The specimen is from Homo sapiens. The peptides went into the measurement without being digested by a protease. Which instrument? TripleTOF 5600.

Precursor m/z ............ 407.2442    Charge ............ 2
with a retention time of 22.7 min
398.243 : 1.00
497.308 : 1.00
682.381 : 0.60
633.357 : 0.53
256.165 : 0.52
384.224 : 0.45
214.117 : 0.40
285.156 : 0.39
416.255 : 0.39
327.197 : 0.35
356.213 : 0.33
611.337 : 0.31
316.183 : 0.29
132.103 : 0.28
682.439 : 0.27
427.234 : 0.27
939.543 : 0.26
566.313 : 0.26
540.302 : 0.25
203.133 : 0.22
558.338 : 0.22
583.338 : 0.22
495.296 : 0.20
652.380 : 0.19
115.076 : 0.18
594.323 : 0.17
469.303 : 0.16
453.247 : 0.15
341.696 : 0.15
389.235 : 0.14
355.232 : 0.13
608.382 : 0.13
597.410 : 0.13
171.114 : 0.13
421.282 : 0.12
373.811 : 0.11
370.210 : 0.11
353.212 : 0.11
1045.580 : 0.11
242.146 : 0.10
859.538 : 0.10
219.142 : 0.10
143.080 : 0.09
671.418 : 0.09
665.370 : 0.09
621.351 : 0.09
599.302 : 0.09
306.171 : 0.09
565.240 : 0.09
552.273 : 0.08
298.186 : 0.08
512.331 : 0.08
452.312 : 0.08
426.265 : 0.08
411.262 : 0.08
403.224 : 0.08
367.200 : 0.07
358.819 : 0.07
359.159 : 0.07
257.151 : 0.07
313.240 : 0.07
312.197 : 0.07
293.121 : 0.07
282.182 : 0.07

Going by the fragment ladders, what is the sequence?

From precursor m/z 407.2442 and charge 2+, the neutral mass comes to 812.474 Da.

y ladder as read from the C-terminus, with water plus a proton (19.018) as the base:
y1 132.103: +113.085 = L/I
y2 203.133: +71.030 = A
y4 416.255: +213.122 = a gap that may be G + R, or N + V (this step gives no order)
y6 558.338: +142.083 = a mass that would fit A + A
y7 671.418: +113.080 = L/I
Spacing between the final y ion and MH+: 142.06 = a mass that would fit A + A

Start at 1.007 (a proton) and follow the b series from the N-terminus:
b2 143.080: +142.073 = a mass that would fit A + A
b3 256.165: +113.085 = L/I
b4 327.197: +71.032 = A
b5 398.243: +71.046 = A
b6 497.308: +99.065 = V
b7 611.337: +114.029 = N
b8 682.381: +71.044 = A
The last b ion falls 113.09 short of MH+ minus water, which corresponds to L/I

Together the steps give [gap 142.073]LAAVNAL, with each open stretch written as its mass. L = Leu or Ile.

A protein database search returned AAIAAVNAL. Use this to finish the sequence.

AA weighs 142.074, for the gap of 142.073.
Calculated mass 812.476 Da; observed 812.474 Da.

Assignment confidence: strong
Marked peaks:
132.103,y1
143.080,b2
203.133,y2
242.146,int AAV
256.165,b3
285.156,int AVN
327.197,b4
355.232,int IAAV
398.243,b5
416.255,y4
497.308,b6
558.338,y6
594.323,b7-NH3
611.337,b7
665.370,b8-NH3
671.418,y7
682.381,b8